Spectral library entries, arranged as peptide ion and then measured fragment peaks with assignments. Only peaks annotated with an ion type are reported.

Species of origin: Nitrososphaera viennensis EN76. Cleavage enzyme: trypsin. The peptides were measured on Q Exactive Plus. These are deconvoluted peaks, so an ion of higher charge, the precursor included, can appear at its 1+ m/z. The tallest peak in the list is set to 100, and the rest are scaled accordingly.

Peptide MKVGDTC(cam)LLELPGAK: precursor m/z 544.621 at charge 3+
mass:129.102 | abundance:28 | ion:y(1)-H2O
mass:133.043 | abundance:14 | ion:immonium C(cam)
mass:147.113 | abundance:3 | ion:y(1)
mass:155.082 | abundance:5 | ion:internal-PG
mass:199.181 | abundance:2 | ion:internal-LL-CO
mass:215.139 | abundance:4 | ion:internal-LE-CO
mass:218.149 | abundance:4 | ion:y(2)
mass:226.119 | abundance:10 | ion:internal-PGA
mass:227.176 | abundance:1 | ion:internal-LL
mass:243.135 | abundance:6 | ion:internal-LE
mass:260.143 | abundance:5 | ion:b(2)
mass:262.085 | abundance:2 | ion:internal-TC(cam)
mass:268.165 | abundance:1 | ion:internal-LPG
mass:272.124 | abundance:1 | ion:internal-VGD
mass:275.171 | abundance:7 | ion:y(3)
mass:354.215 | abundance:4 | ion:y(4)-H2O
mass:356.218 | abundance:1 | ion:internal-LLE
mass:359.211 | abundance:3 | ion:b(3)
mass:372.224 | abundance:100 | ion:y(4)
mass:396.674 | abundance:1 | ion:b(7)²⁺
mass:485.308 | abundance:21 | ion:y(5)
mass:531.259 | abundance:1 | ion:b(5)
mass:596.342 | abundance:4 | ion:y(6)-H2O
mass:614.352 | abundance:45 | ion:y(6)
mass:632.305 | abundance:4 | ion:b(6)
mass:727.435 | abundance:42 | ion:y(7)
mass:792.338 | abundance:22 | ion:b(7)
mass:840.518 | abundance:15 | ion:y(8)
mass:905.420 | abundance:12 | ion:b(8)
Certainty: 99%

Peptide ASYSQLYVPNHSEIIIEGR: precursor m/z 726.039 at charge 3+
mass:159.076 | abundance:5 | ion:b(2)
mass:175.119 | abundance:1 | ion:y(1)
mass:212.103 | abundance:4 | ion:internal-PN
mass:216.098 | abundance:10 | ion:internal-SQ
mass:223.108 | abundance:7 | ion:internal-SY-CO
mass:232.140 | abundance:8 | ion:y(2)
mass:242.150 | abundance:3 | ion:internal-QL
mass:249.159 | abundance:3 | ion:internal-LY-CO
mass:251.103 | abundance:7 | ion:internal-SY
mass:277.154 | abundance:8 | ion:internal-LY
mass:304.129 | abundance:9 | ion:b(3)-H2O
mass:311.171 | abundance:2 | ion:internal-VPN
mass:322.141 | abundance:1 | ion:b(3)
mass:329.182 | abundance:7 | ion:internal-SQL
mass:330.165 | abundance:8 | ion:internal-SEI
mass:349.162 | abundance:3 | ion:internal-PNH
mass:361.184 | abundance:2 | ion:y(3)
mass:379.162 | abundance:3 | ion:internal-YSQ
mass:391.161 | abundance:3 | ion:b(4)-H2O
mass:405.213 | abundance:3 | ion:internal-QLY
mass:409.173 | abundance:3 | ion:b(4)
mass:474.272 | abundance:4 | ion:y(4)
mass:492.244 | abundance:3 | ion:internal-YSQL
mass:518.279 | abundance:2 | ion:y(9)-H2O²⁺
mass:519.219 | abundance:2 | ion:b(5)-H2O
mass:565.237 | abundance:2 | ion:internal-PNHSE
mass:587.355 | abundance:4 | ion:y(5)
mass:623.835 | abundance:3 | ion:y(11)-H2O²⁺
mass:632.304 | abundance:2 | ion:b(6)-H2O
mass:650.319 | abundance:2 | ion:b(6)
mass:700.434 | abundance:6 | ion:y(6)
mass:829.479 | abundance:6 | ion:y(7)
mass:875.968 | abundance:1 | ion:y(15)-NH3²⁺
mass:916.510 | abundance:20 | ion:y(8)
mass:1053.569 | abundance:19 | ion:y(9)
mass:1167.616 | abundance:7 | ion:y(10)
mass:1247.641 | abundance:10 | ion:y(11)-NH3
mass:1264.664 | abundance:100 | ion:y(11)
mass:1363.736 | abundance:10 | ion:y(12)
mass:1526.800 | abundance:5 | ion:y(13)
mass:1639.888 | abundance:6 | ion:y(14)
mass:1854.971 | abundance:3 | ion:y(16)
Certainty: 99%

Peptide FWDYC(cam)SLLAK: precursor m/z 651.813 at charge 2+
mass:120.081 | abundance:100 | ion:immonium F
mass:129.102 | abundance:7 | ion:y(1)-H2O
mass:130.086 | abundance:5 | ion:y(1)-NH3
mass:133.043 | abundance:4 | ion:immonium C(cam)
mass:136.076 | abundance:3 | ion:immonium Y
mass:147.113 | abundance:11 | ion:y(1)
mass:159.092 | abundance:25 | ion:immonium W
mass:199.180 | abundance:3 | ion:internal-LL-CO
mass:200.139 | abundance:1 | ion:y(2)-H2O
mass:218.150 | abundance:12 | ion:y(2)
mass:227.175 | abundance:3 | ion:internal-LL
mass:248.069 | abundance:1 | ion:internal-C(cam)S
mass:302.113 | abundance:6 | ion:internal-WD
mass:306.160 | abundance:60 | ion:a(2)
mass:324.101 | abundance:3 | ion:internal-YC(cam)
mass:331.234 | abundance:15 | ion:y(3)
mass:334.154 | abundance:20 | ion:b(2)
mass:343.142 | abundance:1 | ion:internal-C(cam)SL-H2O
mass:361.154 | abundance:5 | ion:internal-C(cam)SL
mass:411.133 | abundance:1 | ion:internal-YC(cam)S
mass:439.126 | abundance:4 | ion:internal-DYC(cam)
mass:444.316 | abundance:3 | ion:y(4)
mass:449.183 | abundance:11 | ion:b(3)
mass:474.238 | abundance:1 | ion:internal-C(cam)SLL
mass:524.217 | abundance:1 | ion:internal-YC(cam)SL
mass:526.162 | abundance:5 | ion:internal-DYC(cam)S
mass:531.351 | abundance:8 | ion:y(5)
mass:691.381 | abundance:12 | ion:y(6)
mass:854.445 | abundance:21 | ion:y(7)
mass:951.460 | abundance:1 | ion:y(8)-H2O
mass:969.471 | abundance:66 | ion:y(8)
mass:1155.546 | abundance:8 | ion:y(9)
Certainty: 99%